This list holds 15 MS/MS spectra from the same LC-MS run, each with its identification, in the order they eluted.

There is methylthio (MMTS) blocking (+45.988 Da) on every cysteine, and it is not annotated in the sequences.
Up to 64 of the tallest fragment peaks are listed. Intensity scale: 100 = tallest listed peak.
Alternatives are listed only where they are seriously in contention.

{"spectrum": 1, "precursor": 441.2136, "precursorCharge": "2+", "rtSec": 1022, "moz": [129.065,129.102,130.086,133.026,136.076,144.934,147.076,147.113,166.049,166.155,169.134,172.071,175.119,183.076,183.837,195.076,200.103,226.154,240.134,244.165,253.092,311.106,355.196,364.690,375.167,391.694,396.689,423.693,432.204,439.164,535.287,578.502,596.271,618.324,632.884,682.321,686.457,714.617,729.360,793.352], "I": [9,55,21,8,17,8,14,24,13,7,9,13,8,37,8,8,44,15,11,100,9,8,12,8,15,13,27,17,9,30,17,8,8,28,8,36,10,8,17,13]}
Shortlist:
- AQM[Oxidation]YQPK 0.98
Calculated monoisotopic mass: 880.4113 Da
Backbone bonds with an ion: 4 of 6
Assigned peaks: 147.11 [y1+]; 244.17 [y2+]; 535.29 [y4+]; 682.32 [y5+]; 200.10 [b2+]; 129.10 [y1-H2O+]; 130.09 [y1-NH3+]; 226.15 [y2-H2O+]; 355.20 [y3-NH3+]; 618.32 [y5-CH4SO+]; 793.35 [y6-NH3+]; 183.08 [b2-NH3+]; 432.20 [p-H2O++]; 311.11 [int. M[Oxidation]Y]; 439.16 [int. QM[Oxidation]Y]; 136.08 [imm. Y]

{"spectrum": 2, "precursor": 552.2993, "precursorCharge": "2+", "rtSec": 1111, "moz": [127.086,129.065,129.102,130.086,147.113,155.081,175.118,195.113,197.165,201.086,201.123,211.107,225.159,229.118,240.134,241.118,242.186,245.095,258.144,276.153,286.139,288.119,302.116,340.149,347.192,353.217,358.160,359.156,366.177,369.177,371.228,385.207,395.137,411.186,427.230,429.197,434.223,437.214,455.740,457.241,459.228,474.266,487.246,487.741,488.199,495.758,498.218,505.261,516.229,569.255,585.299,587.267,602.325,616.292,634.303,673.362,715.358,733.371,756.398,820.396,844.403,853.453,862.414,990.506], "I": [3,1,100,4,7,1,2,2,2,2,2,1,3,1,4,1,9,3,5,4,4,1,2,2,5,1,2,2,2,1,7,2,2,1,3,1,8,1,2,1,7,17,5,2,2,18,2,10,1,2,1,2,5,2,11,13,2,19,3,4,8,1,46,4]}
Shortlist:
- LKEVEASAEK 0.99
Calculated monoisotopic mass: 1102.5870 Da
Backbone bonds with an ion: 9 of 9
Assigned peaks: 147.11 [y1+]; 276.15 [y2+]; 347.19 [y3+]; 434.22 [y4+]; 505.26 [y5+]; 634.30 [y6+]; 733.37 [y7+]; 862.41 [y8+]; 990.51 [y9+]; 495.76 [y9++]; 242.19 [b2+]; 371.23 [b3+]; 129.10 [y1-H2O+]; 130.09 [y1-NH3+]; 258.14 [y2-H2O+]; 487.25 [y5-H2O+]; 616.29 [y6-H2O+]; 715.36 [y7-H2O+]; 844.40 [y8-H2O+]; 225.16 [b2-NH3+]; 353.22 [b3-H2O+]; 201.09 [int. EA]; 201.12 [int. EV-CO]; 211.11 [int. EV-H2O]; 229.12 [int. EV]; 288.12 [int. EAS]; 340.15 [int. EVE-H2O]; 358.16 [int. EVE]; 359.16 [int. EASA]; 429.20 [int. EVEA]

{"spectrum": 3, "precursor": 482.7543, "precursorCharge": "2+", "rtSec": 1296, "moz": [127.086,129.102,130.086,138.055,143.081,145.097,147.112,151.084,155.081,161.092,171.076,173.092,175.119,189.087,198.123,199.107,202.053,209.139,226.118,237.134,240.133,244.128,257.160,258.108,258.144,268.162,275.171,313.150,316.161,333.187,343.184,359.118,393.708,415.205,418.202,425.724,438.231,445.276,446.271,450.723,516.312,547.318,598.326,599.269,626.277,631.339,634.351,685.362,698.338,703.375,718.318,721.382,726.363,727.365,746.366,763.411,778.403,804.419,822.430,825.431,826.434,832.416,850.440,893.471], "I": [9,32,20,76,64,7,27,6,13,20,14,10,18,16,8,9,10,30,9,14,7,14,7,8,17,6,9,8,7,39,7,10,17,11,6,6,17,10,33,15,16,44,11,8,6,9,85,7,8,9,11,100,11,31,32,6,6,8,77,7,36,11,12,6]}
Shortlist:
- AATSSTLGTR 0.99
Calculated monoisotopic mass: 963.4985 Da
Backbone bonds with an ion: 8 of 9
Taxon: Marchantia polymorpha
Assigned peaks: 175.12 [y1+]; 333.19 [y3+]; 446.27 [y4+]; 547.32 [y5+]; 634.35 [y6+]; 721.38 [y7+]; 822.43 [y8+]; 893.47 [y9+]; 143.08 [b2+]; 244.13 [b3+]; 316.16 [y3-NH3+]; 703.38 [y7-H2O+]; 804.42 [y8-H2O+]; 438.23 [y9-H2O++]; 226.12 [b3-H2O+]; 313.15 [b4-H2O+]; 145.10 [int. AT-CO]; 155.08 [int. AT-H2O]; 161.09 [int. TS-CO]; 171.08 [int. TS-H2O]; 173.09 [int. AT]; 189.09 [int. TS]
Probably co-isolated: AM[Oxidation]DDAGLQK (2+), giving 147.11 [y1+]; 275.17 [y2+]; 445.28 [y4+]; 516.31 [y5+]; 631.34 [y6+]; 746.37 [y7+]

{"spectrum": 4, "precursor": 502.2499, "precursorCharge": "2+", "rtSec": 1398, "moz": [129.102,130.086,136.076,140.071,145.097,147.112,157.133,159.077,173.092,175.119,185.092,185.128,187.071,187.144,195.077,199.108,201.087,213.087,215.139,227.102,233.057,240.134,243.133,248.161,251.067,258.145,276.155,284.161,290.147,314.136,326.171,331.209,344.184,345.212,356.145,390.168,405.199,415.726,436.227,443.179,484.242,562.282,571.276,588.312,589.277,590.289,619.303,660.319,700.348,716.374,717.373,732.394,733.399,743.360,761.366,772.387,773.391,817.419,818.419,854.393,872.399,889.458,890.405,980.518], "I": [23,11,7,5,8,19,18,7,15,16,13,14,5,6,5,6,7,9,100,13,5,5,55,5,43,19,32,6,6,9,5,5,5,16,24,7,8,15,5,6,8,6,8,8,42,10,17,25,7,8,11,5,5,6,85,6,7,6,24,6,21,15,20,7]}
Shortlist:
- LETASPEEK 0.99
Calculated monoisotopic mass: 1002.4870 Da
Backbone bonds with an ion: 7 of 8
Assigned peaks: 147.11 [y1+]; 276.16 [y2+]; 405.20 [y3+]; 589.28 [y5+]; 660.32 [y6+]; 761.37 [y7+]; 890.41 [y8+]; 243.13 [b2+]; 344.18 [b3+]; 129.10 [y1-H2O+]; 130.09 [y1-NH3+]; 258.15 [y2-H2O+]; 571.28 [y5-H2O+]; 743.36 [y7-H2O+]; 872.40 [y8-H2O+]; 326.17 [b3-H2O+]; 484.24 [b5-H2O+]; 215.14 [a2+]; 145.10 [int. TA-CO]; 159.08 [int. AS]; 173.09 [int. TA]; 185.09 [int. SP]; 199.11 [int. PE-CO]; 227.10 [int. PE]; 314.14 [int. SPE]; 356.15 [int. PEE]; 443.18 [int. SPEE]

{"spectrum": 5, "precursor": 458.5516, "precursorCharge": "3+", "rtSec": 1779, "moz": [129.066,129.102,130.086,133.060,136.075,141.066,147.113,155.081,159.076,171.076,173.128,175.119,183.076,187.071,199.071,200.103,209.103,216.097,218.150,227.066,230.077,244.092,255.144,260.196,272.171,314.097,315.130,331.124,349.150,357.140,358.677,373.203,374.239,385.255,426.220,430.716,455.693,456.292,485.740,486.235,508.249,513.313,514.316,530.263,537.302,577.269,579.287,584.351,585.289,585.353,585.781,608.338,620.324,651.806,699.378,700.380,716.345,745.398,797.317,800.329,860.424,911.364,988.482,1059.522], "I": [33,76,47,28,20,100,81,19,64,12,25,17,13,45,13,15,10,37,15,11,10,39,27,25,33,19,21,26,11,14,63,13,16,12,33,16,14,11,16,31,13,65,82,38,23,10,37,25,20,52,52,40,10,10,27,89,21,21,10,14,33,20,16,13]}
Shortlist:
- ADQAQDHAYNLK 0.99
Calculated monoisotopic mass: 1372.6371 Da
Backbone bonds with an ion: 11 of 11
Taxon: Marchantia polymorpha
Assigned peaks: 147.11 [y1+]; 260.20 [y2+]; 374.24 [y3+]; 537.30 [y4+]; 608.34 [y5+]; 745.40 [y6+]; 373.20 [y6++]; 860.42 [y7+]; 430.72 [y7++]; 988.48 [y8+]; 1059.52 [y9+]; 530.26 [y9++]; 651.81 [y11++]; 187.07 [b2+]; 315.13 [b3+]; 129.10 [y1-H2O+]; 130.09 [y1-NH3+]; 485.74 [y8-H2O++]; 486.24 [y8-NH3++]; 585.29 [y10-H2O++]; 585.78 [y10-NH3++]; 159.08 [a2+]; 349.15 [int. AYN]; 136.08 [imm. Y]

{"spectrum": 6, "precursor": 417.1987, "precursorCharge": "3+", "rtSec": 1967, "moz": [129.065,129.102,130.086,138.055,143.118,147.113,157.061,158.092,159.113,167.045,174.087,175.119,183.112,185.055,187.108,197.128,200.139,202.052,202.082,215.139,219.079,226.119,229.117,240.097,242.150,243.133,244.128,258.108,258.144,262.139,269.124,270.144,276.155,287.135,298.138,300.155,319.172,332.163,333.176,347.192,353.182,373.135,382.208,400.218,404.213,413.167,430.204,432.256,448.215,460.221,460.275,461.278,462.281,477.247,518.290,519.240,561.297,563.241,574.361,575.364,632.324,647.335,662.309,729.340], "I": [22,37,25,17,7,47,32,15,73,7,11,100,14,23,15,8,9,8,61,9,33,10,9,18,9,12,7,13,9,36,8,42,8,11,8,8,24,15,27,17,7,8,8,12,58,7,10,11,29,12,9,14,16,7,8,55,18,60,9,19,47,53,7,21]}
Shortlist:
- AM[Oxidation]LQQVDEGSR 0.99
Calculated monoisotopic mass: 1248.5769 Da
Backbone bonds with an ion: 8 of 10
Taxon: Marchantia polymorpha
Assigned peaks: 175.12 [y1+]; 319.17 [y3+]; 448.22 [y4+]; 563.24 [y5+]; 662.31 [y6+]; 219.08 [b2+]; 332.16 [b3+]; 460.22 [b4+]; 158.09 [y1-NH3+]; 430.20 [y4-H2O+]

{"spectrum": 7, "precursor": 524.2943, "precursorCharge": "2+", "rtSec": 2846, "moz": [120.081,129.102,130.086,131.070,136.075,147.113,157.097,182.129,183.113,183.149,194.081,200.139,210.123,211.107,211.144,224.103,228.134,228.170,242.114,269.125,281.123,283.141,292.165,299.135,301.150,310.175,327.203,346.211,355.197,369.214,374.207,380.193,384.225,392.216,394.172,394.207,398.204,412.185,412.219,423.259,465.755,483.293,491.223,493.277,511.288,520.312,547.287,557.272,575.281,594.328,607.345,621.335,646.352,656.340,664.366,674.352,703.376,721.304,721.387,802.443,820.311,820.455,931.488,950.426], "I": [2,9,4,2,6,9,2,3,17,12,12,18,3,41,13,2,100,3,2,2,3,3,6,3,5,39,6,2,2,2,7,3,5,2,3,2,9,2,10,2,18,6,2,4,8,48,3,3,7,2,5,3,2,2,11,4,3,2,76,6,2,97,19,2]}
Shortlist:
- VQVGGSPIYK 0.99
Calculated monoisotopic mass: 1046.5760 Da
Backbone bonds with an ion: 8 of 9
Taxon: Marchantia polymorpha
Assigned peaks: 147.11 [y1+]; 310.18 [y2+]; 423.26 [y3+]; 520.31 [y4+]; 607.35 [y5+]; 664.37 [y6+]; 721.39 [y7+]; 820.46 [y8+]; 228.13 [b2+]; 327.20 [b3+]; 384.23 [b4+]; 129.10 [y1-H2O+]; 130.09 [y1-NH3+]; 292.17 [y2-H2O+]; 646.35 [y6-H2O+]; 703.38 [y7-H2O+]; 802.44 [y8-H2O+]; 931.49 [y9-NH3+]; 465.76 [y9-H2O++]; 210.12 [b2-H2O+]; 211.11 [b2-NH3+]; 200.14 [a2+]; 157.10 [int. VG]; 183.15 [int. PI-CO]; 211.14 [int. PI]; 224.10 [int. GSP-H2O]; 242.11 [int. GSP]; 299.14 [int. GGSP]; 301.15 [int. VGGS]; 355.20 [int. GSPI]; 374.21 [int. PIY]; 136.08 [imm. Y]

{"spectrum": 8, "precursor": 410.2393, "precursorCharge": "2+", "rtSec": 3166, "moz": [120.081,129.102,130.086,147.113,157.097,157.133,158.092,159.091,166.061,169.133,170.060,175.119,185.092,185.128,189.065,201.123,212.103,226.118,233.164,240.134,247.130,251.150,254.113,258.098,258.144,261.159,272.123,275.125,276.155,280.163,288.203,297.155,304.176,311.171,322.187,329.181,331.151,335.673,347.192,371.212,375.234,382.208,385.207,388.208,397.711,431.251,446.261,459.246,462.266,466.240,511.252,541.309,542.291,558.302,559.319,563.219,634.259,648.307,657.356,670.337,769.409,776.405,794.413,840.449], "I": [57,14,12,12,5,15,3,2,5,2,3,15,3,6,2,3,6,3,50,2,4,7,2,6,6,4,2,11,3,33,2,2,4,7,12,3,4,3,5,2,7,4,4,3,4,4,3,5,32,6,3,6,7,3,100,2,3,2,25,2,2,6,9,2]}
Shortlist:
- FIPSSLR 0.95
Calculated monoisotopic mass: 818.4650 Da
Backbone bonds with an ion: 5 of 6
Assigned peaks: 175.12 [y1+]; 288.20 [y2+]; 375.23 [y3+]; 462.27 [y4+]; 559.32 [y5+]; 280.16 [y5++]; 261.16 [b2+]; 158.09 [y1-NH3+]; 541.31 [y5-H2O+]; 542.29 [y5-NH3+]; 233.16 [a2+]; 157.10 [int. PS-CO]; 185.09 [int. PS]; 201.12 [int. SL]; 254.11 [int. PSS-H2O]; 272.12 [int. PSS]; 385.21 [int. IPSS]; 120.08 [imm. F]

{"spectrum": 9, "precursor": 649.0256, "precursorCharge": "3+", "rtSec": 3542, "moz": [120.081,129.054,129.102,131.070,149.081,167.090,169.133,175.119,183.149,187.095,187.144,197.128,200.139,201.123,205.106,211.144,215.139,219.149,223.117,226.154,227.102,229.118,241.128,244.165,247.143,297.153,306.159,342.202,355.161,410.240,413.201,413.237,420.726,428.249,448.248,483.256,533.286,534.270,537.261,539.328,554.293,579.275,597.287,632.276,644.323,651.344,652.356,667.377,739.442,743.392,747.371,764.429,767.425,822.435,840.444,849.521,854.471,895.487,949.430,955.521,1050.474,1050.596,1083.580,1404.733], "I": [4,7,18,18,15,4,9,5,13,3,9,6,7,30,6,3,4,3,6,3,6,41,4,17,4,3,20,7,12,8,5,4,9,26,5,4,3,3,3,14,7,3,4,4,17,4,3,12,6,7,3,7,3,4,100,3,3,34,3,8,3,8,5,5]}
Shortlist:
- VEIAKPEQPLPVSEPSPK 0.99
Calculated monoisotopic mass: 1944.0568 Da
Backbone bonds with an ion: 11 of 17
Taxon: Marchantia polymorpha
Assigned peaks: 244.17 [y2+]; 428.25 [y4+]; 644.32 [y6+]; 743.39 [y7+]; 840.44 [y8+]; 420.73 [y8++]; 1404.73 [y13+]; 229.12 [b2+]; 342.20 [b3+]; 413.24 [b4+]; 767.43 [b7+]; 895.49 [b8+]; 448.25 [b8++]; 129.10 [y1-H2O+]; 226.15 [y2-H2O+]; 410.24 [y4-H2O+]; 822.44 [y8-H2O+]; 201.12 [a2+]; 169.13 [int. PV-CO]; 183.15 [int. PL-CO]; 197.13 [int. PV]; 200.14 [int. AK]; 211.14 [int. PL]; 227.10 [int. PE]; 355.16 [int. PEQ]; 413.20 [int. PVSE]; 483.26 [int. KPEQ]; 597.29 [int. PVSEPS]

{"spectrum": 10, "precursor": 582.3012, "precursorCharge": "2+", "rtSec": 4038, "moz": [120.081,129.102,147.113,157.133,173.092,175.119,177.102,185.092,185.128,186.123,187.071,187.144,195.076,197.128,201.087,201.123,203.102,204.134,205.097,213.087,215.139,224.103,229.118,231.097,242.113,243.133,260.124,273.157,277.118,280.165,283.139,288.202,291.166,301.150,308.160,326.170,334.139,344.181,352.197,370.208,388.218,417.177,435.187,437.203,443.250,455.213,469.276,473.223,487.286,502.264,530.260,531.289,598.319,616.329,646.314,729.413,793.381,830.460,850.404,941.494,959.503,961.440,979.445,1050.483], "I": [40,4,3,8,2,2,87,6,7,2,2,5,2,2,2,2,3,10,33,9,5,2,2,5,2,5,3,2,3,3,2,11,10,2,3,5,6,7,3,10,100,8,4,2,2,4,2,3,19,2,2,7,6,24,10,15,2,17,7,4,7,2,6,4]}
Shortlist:
- GFETIEVPSGK 0.99
Calculated monoisotopic mass: 1162.5870 Da
Backbone bonds with an ion: 9 of 10
Taxon: Marchantia polymorpha
Assigned peaks: 147.11 [y1+]; 204.13 [y2+]; 291.17 [y3+]; 388.22 [y4+]; 487.29 [y5+]; 616.33 [y6+]; 729.41 [y7+]; 830.46 [y8+]; 959.50 [y9+]; 205.10 [b2+]; 334.14 [b3+]; 435.19 [b4+]; 129.10 [y1-H2O+]; 186.12 [y2-H2O+]; 273.16 [y3-H2O+]; 370.21 [y4-H2O+]; 469.28 [y5-H2O+]; 598.32 [y6-H2O+]; 941.49 [y9-H2O+]; 417.18 [b4-H2O+]; 530.26 [b5-H2O+]; 177.10 [a2+]; 185.09 [int. PS]; 187.14 [int. TI-CO]; 197.13 [int. VP]; 201.12 [int. EV-CO]; 203.10 [int. ET-CO]; 213.09 [int. ET-H2O]; 215.14 [int. TI]; 224.10 [int. PSG-H2O]; 229.12 [int. EV]; 231.10 [int. ET]; 242.11 [int. PSG]; 243.13 [int. IE]; 277.12 [int. FE]; 308.16 [int. EVP-H2O]; 326.17 [int. EVP]; 344.18 [int. ETI]; 443.25 [int. TIEV]; 473.22 [int. ETIE]; 120.08 [imm. F]

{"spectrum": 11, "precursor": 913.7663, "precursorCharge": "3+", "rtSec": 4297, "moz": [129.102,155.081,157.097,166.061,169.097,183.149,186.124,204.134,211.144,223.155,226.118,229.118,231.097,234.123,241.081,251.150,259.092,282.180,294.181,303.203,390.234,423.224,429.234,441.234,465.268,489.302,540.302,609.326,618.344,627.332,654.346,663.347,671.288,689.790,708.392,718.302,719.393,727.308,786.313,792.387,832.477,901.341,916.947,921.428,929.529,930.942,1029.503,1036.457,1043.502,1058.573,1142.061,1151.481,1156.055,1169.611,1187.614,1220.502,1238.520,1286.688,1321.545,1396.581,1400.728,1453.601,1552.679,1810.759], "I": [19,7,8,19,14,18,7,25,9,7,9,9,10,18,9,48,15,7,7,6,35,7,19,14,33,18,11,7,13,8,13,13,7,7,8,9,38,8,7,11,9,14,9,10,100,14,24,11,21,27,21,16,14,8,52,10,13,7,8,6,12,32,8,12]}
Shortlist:
- IHPSVEEEDDSTGGVEEPITEVSVGK 0.99
Calculated monoisotopic mass: 2738.2770 Da
Backbone bonds with an ion: 20 of 25
Taxon: Marchantia polymorpha
Assigned peaks: 204.13 [y2+]; 303.20 [y3+]; 390.23 [y4+]; 489.30 [y5+]; 618.34 [y6+]; 719.39 [y7+]; 832.48 [y8+]; 929.53 [y9+]; 465.27 [y9++]; 1058.57 [y10+]; 1187.61 [y11+]; 1286.69 [y12+]; 1400.73 [y14+]; 251.15 [b2+]; 663.35 [b6+]; 792.39 [b7+]; 921.43 [b8+]; 1036.46 [b9+]; 1151.48 [b10+]; 1238.52 [b11+]; 1396.58 [b13+]; 1453.60 [b14+]; 727.31 [b14++]; 1552.68 [b15+]; 1810.76 [b17+]; 129.10 [y1-H2O+]; 186.12 [y2-H2O+]; 1169.61 [y11-H2O+]; 1220.50 [b11-H2O+]; 1321.55 [b12-H2O+]; 689.79 [b13-H2O++]; 718.30 [b14-H2O++]; 223.16 [a2+]; 157.10 [int. GV]; 183.15 [int. PI-CO]; 211.14 [int. PI]; 229.12 [int. VE]; 231.10 [int. TE]; 241.08 [int. EE-H2O]; 259.09 [int. EE]; 441.23 [int. EPIT]; 540.30 [int. PITEV]; 627.33 [int. PITEVS]; 671.29 [int. PSVEEE]

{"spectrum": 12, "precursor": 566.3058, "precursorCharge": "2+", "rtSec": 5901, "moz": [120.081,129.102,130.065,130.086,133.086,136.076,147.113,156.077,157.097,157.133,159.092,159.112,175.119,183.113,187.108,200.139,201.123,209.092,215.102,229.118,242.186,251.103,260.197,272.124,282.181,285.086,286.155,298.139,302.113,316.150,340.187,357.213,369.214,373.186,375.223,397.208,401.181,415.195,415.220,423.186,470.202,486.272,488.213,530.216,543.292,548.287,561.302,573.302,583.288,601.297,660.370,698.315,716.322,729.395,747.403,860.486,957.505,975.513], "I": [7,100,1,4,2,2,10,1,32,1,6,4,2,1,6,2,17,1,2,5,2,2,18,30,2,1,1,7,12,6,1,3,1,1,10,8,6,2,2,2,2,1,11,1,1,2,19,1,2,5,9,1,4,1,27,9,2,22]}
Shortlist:
- GVDLSVWDIK 0.99
Calculated monoisotopic mass: 1130.5972 Da
Backbone bonds with an ion: 8 of 9
Taxon: Marchantia polymorpha
Assigned peaks: 147.11 [y1+]; 260.20 [y2+]; 375.22 [y3+]; 561.30 [y4+]; 660.37 [y5+]; 747.40 [y6+]; 860.49 [y7+]; 975.51 [y8+]; 157.10 [b2+]; 272.12 [b3+]; 130.09 [y1-NH3+]; 242.19 [y2-H2O+]; 357.21 [y3-H2O+]; 543.29 [y4-H2O+]; 729.40 [y6-H2O+]; 957.51 [y8-H2O+]; 129.10 [a2+]; 159.11 [int. SV-CO]; 183.11 [int. LS-H2O]; 187.11 [int. SV]; 201.12 [int. LS]; 215.10 [int. VD]; 229.12 [int. DL]; 286.16 [int. VW]; 298.14 [int. DLS-H2O]; 302.11 [int. WD]; 316.15 [int. DLS]; 373.19 [int. SVW]; 401.18 [int. VWD]; 415.20 [int. WDI]; 415.22 [int. VDLS]; 486.27 [int. LSVW]; 488.21 [int. SVWD]; 159.09 [imm. W]

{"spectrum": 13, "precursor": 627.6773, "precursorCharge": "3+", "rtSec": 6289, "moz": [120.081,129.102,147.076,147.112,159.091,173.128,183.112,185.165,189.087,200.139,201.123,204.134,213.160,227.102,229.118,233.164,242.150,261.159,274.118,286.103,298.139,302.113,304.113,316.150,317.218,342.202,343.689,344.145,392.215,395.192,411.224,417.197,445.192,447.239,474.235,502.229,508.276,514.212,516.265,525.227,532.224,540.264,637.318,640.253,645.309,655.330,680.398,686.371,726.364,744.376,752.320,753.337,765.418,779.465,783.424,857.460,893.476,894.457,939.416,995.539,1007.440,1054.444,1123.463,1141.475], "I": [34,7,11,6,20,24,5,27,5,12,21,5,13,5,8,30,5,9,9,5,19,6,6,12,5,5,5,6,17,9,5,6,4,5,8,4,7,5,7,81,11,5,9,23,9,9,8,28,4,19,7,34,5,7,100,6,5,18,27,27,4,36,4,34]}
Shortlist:
- VLSTDIDLLQPPAELEK 0.90
Calculated monoisotopic mass: 1880.0143 Da
Backbone bonds with an ion: 7 of 16
Taxon: Marchantia polymorpha
Assigned peaks: 147.11 [y1+]; 686.37 [y6+]; 343.69 [y6++]; 783.42 [y7+]; 392.22 [y7++]; 213.16 [b2+]; 516.27 [b5+]; 744.38 [b7+]; 857.46 [b8+]; 129.10 [y1-H2O+]; 765.42 [y7-H2O+]; 893.48 [y8-H2O+]; 894.46 [y8-NH3+]; 447.24 [y8-H2O++]; 726.36 [b7-H2O+]; 185.17 [a2+]; 286.10 [int. STD-H2O]; 298.14 [int. PAE]; 304.11 [int. STD]; 342.20 [int. IDL]; 344.15 [int. DID]; 395.19 [int. PPAE]; 411.22 [int. PAEL]; 417.20 [int. LSTD]; 445.19 [int. TDID]; 508.28 [int. PPAEL]; 540.26 [int. PAELE]; 637.32 [int. PPAELE]

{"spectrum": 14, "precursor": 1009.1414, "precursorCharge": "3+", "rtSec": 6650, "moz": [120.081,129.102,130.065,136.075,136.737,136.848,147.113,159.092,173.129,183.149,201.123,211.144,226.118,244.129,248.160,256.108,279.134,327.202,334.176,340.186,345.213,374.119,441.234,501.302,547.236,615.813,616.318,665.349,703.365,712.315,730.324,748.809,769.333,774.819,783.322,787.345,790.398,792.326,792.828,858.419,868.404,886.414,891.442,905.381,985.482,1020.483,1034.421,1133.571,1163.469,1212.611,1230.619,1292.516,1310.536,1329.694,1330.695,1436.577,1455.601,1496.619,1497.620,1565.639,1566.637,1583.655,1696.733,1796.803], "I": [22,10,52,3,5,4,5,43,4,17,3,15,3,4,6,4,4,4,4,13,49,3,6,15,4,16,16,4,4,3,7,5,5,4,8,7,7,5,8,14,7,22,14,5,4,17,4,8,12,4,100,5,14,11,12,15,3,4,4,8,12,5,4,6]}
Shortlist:
- DKSETTGADEEFWSIVPLETSSDGVPTK 0.99
Calculated monoisotopic mass: 3024.4088 Da
Backbone bonds with an ion: 18 of 27
Assigned peaks: 147.11 [y1+]; 248.16 [y2+]; 345.21 [y3+]; 501.30 [y5+]; 703.37 [y7+]; 790.40 [y8+]; 891.44 [y9+]; 1020.48 [y10+]; 1133.57 [y11+]; 1230.62 [y12+]; 615.81 [y12++]; 1329.69 [y13+]; 665.35 [y13++]; 244.13 [b2+]; 905.38 [b9+]; 1034.42 [b10+]; 1163.47 [b11+]; 1310.54 [b12+]; 1496.62 [b13+]; 748.81 [b13++]; 1583.66 [b14+]; 792.33 [b14++]; 1696.73 [b15+]; 129.10 [y1-H2O+]; 327.20 [y3-H2O+]; 1212.61 [y12-H2O+]; 226.12 [b2-H2O+]; 1292.52 [b12-H2O+]; 1565.64 [b14-H2O+]; 783.32 [b14-H2O++]; 173.13 [int. SI-CO]; 183.15 [int. PL-CO]; 201.12 [int. SI]; 211.14 [int. PL]; 340.19 [int. PLE]; 374.12 [int. DEE]; 441.23 [int. PLET]; 120.08 [imm. F]; 159.09 [imm. W]; 616.32 [y12++ iso1]; 792.83 [b14++ iso1]; 1330.70 [y13+ iso1]; 1497.62 [b13+ iso1]; 1566.64 [b14-H2O+ iso1]

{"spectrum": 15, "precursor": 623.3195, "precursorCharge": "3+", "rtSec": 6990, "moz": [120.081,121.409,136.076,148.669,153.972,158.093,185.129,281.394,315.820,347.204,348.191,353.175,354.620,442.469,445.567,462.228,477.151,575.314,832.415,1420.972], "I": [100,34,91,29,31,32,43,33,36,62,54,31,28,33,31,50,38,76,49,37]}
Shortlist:
- LAYIALDFEQEIDTAR 0.90
Calculated monoisotopic mass: 1866.9363 Da
Backbone bonds with an ion: 6 of 15
Assigned peaks: 347.20 [y3+]; 462.23 [y4+]; 575.31 [y5+]; 832.42 [y7+]; 185.13 [b2+]; 348.19 [b3+]; 158.09 [y1-NH3+]; 120.08 [imm. F]; 136.08 [imm. Y]

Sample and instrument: Sample: Marchantia polymorpha. Enzyme used for proteolysis: trypsin. Instrument and fragmentation method: Orbitrap Exploris 480, HCD.